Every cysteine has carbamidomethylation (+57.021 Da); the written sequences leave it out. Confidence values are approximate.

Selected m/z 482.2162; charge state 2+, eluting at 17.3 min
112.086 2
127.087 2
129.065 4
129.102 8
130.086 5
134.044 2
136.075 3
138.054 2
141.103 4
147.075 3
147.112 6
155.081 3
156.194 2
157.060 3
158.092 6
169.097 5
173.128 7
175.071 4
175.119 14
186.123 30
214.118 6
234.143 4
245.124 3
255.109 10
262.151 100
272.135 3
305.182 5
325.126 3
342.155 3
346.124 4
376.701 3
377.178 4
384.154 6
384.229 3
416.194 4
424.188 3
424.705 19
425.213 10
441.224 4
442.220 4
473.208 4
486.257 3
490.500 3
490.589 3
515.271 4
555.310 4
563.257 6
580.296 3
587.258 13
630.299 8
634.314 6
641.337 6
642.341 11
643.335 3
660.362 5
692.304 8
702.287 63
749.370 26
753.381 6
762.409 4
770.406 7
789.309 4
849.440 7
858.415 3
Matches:
  DREWDSR | 0.99
Modifications: none
Molecular formula: C39H58N14O15
Calculated mass: 962.4206 Da
Explained intensity: 51%
Bonds covered: 6 of 6
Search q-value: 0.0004
Measured neutral mass: 962.418 Da
Order not shown by the fragments: none
Marked peaks:
ion	m/z
y2	262.151
b5	702.287
y6^2	424.705
y1	175.119
b4	587.258
b2-NH3	255.109
y5	692.304
b3-NH3	384.154
y1-NH3	158.092
y4	563.257
y3	377.178
b6	789.309
prec-H2O^2	473.208
y6-NH3^2	416.194
y2-NH3	245.124
b2	272.135
imm R-NH3	112.086

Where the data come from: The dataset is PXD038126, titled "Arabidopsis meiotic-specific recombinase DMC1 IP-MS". Derived from Arabidopsis thaliana. Recorded for this sample: treatment: anti-FLAG immunoprecipitation. Protease for the digest: trypsin. Run on Orbitrap Fusion Lumos, fragmented with HCD.